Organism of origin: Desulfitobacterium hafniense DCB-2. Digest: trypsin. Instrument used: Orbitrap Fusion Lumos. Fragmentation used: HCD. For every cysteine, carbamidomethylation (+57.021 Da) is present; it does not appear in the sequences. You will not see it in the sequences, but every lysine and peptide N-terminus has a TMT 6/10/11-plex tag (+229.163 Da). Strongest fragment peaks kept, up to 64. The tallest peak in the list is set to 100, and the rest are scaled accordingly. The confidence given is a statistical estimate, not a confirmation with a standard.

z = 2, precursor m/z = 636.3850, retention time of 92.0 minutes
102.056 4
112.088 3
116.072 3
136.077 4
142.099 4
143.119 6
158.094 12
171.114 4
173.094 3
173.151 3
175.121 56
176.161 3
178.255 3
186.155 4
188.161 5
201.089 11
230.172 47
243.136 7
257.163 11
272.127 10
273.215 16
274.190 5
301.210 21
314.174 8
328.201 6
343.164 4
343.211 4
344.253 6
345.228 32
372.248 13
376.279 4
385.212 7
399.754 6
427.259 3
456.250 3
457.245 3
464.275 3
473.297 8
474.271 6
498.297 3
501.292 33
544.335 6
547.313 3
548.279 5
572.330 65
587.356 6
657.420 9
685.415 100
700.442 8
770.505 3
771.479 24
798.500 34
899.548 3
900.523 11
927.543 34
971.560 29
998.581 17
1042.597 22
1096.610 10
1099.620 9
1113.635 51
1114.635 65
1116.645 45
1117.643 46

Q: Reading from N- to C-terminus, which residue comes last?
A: Arginine, i.e. R.

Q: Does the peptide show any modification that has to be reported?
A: No modification to report.

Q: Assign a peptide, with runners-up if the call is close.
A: AAEALIEAVR
Confidence: near certain

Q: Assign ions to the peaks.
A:
* 685.415 = b5
* 572.330 = b4
* 175.121 = y1
* 230.172 = tag ion
* 927.543 = b7
* 798.500 = b6
* 501.292 = b3
* 345.228 = y3
* 971.560 = y9
* 771.479 = y7
* 301.210 = b1
* 998.581 = b8
* 273.215 = a1
* 372.248 = b2
* 158.094 = y1-17
* 257.163 = y2-17
* 201.089 = internal AE
* 900.523 = y8
* 272.127 = internal AEA
* 657.420 = a5
* 473.297 = a3
* 700.442 = y6
* 314.174 = internal EAL
* 243.136 = internal IE
* 385.212 = internal AEAL
* 587.356 = y5
* 328.201 = y3-17
* 143.119 = internal AV-28
* 474.271 = y4
* 544.335 = a4
* 344.253 = a2
* 274.190 = y2
* 171.114 = internal AV
* 102.056 = E immonium
* 427.259 = internal EALI
* 173.094 = internal AE-28
* 457.245 = y4-17
* 770.505 = a6
* 899.548 = a7
* 112.088 = R-17 immonium